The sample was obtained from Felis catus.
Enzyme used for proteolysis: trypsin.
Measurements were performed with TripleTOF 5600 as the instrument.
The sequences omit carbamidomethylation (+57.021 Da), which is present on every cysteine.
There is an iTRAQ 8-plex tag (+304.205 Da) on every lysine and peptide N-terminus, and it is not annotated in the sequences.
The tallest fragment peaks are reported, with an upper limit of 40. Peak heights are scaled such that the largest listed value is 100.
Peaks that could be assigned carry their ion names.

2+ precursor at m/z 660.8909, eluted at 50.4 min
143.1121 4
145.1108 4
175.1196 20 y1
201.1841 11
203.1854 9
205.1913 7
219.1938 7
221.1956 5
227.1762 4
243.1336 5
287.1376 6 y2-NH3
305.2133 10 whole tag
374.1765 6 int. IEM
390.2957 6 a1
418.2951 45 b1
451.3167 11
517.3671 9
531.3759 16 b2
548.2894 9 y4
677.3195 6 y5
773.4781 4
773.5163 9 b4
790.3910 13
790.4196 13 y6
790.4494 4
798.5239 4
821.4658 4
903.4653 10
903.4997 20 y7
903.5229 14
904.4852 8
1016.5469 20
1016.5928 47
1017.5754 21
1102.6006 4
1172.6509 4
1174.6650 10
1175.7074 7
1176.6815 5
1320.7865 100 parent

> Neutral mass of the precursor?
Take the m/z, subtract 1.00728, multiply what remains by 2, and you get 1319.767 Da.

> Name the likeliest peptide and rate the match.
LIIEMLER
ID confidence: 0.99